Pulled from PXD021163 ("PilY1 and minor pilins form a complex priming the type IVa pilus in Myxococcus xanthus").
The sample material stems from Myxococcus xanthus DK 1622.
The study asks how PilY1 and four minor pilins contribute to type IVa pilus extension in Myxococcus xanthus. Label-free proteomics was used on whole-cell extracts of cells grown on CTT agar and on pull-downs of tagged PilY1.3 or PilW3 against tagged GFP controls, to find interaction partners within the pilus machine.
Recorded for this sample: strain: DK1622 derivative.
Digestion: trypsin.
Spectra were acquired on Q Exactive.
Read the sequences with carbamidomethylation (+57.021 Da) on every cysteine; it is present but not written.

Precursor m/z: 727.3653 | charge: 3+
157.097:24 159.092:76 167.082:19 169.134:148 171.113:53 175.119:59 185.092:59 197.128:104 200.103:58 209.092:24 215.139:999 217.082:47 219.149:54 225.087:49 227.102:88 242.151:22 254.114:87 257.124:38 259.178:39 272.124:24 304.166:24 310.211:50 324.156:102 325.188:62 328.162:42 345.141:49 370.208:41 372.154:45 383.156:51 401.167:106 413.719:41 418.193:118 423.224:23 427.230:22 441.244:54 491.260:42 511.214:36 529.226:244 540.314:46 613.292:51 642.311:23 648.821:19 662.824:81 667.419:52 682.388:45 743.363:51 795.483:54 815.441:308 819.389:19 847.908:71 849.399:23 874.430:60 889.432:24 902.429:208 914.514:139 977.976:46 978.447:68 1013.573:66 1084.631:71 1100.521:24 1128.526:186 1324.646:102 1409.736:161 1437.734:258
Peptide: FGQRPQGMPEPVIPSSEQPV - 90%
Precursor mass error: +0.4 ppm | Backbone bonds with an ion: 6 of 19 | Protein match: DUF8173 domain-containing protein (MXAN_3961, Q1D5D2) | Protein positions: 479-498 | Organism: Myxococcus xanthus | Observed mass: 2179.074 Da | Order not shown by the fragments: F1-M8, P9-E10, P14-Q18, P19-V20
Peak assignments: y2-H2O 197.128 | y2 215.139 | PSS-H2O internal 254.114 | PSS internal 272.124 | PVI internal 310.211 | PEP internal 324.156 | y3-H2O 325.188 | SEQ internal 345.141 | PSSE internal 401.167 | PEPV internal 423.224 | PSSEQ internal 529.226 | b11^2 613.292 | b12^2 662.824 | y7 743.363 | a8 874.430 | b8 902.429 | b10 1128.526 | b12 1324.646 | a13 1409.736 | b13 1437.734